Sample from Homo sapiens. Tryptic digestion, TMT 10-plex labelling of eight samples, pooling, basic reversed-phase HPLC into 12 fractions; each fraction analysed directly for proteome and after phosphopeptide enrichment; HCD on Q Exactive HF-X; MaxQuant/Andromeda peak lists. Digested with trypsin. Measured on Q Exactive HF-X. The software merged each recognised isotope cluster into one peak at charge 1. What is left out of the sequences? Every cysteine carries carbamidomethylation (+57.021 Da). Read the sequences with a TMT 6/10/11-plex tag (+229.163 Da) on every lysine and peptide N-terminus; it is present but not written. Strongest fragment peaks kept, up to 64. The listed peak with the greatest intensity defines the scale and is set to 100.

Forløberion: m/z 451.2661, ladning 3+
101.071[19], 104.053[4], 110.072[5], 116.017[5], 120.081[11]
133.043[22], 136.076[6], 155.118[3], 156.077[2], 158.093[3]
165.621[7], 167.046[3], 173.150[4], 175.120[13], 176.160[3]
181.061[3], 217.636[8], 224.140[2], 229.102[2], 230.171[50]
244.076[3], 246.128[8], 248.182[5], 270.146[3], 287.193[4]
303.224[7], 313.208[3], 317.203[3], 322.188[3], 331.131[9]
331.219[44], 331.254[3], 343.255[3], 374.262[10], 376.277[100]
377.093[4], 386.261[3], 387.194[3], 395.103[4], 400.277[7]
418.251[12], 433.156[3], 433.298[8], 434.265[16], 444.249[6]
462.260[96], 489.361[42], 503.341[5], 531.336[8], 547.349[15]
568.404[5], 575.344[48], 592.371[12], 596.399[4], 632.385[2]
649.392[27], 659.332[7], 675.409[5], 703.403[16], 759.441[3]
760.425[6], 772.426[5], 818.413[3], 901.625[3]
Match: TMLQCLK
Confidence: 99%
Also possible: none found
Molecular formula: C53[13C]8H108N12[15N]2O15S2 | Share of listed intensity explained: 69% | Cleavages seen: 6 of 6 | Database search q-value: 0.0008 | Taxon: Homo sapiens | Measured neutral mass: 1350.776 Da
Ion assignments:
101.071[19] <Imm-Q>, 104.053[4] <Imm-M>, 110.072[5] <?>, 116.017[5] <?>, 120.081[11] <?>
133.043[22] <Imm-C(cam)>, 136.076[6] <?>, 155.118[3] <?>, 156.077[2] <?>, 158.093[3] <?>
165.621[7] <?>, 167.046[3] <?>, 173.150[4] <?>, 175.120[13] <?>, 176.160[3] <?>
181.061[3] <?>, 217.636[8] <?>, 224.140[2] <?>, 229.102[2] <?>, 230.171[50] <whole tag>
244.076[3] <?>, 246.128[8] <?>, 248.182[5] <?>, 270.146[3] <?>, 287.193[4] <?>
303.224[7] <a1>, 313.208[3] <?>, 317.203[3] <?>, 322.188[3] <?>, 331.131[9] <?>
331.219[44] <b1>, 331.254[3] <?>, 343.255[3] <?>, 374.262[10] <?>, 376.277[100] <y1>
377.093[4] <?>, 386.261[3] <?>, 387.194[3] <?>, 395.103[4] <?>, 400.277[7] <?>
418.251[12] <?>, 433.156[3] <?>, 433.298[8] <?>, 434.265[16] <a2>, 444.249[6] <b2-H2O>
462.260[96] <b2>, 489.361[42] <y2>, 503.341[5] <?>, 531.336[8] <?>, 547.349[15] <a3>
568.404[5] <?>, 575.344[48] <b3>, 592.371[12] <?>, 596.399[4] <?>, 632.385[2] <?>
649.392[27] <y3>, 659.332[7] <?>, 675.409[5] <a4>, 703.403[16] <b4>, 759.441[3] <y4-H2O>
760.425[6] <y4-NH3>, 772.426[5] <?>, 818.413[3] <?>, 901.625[3] <?>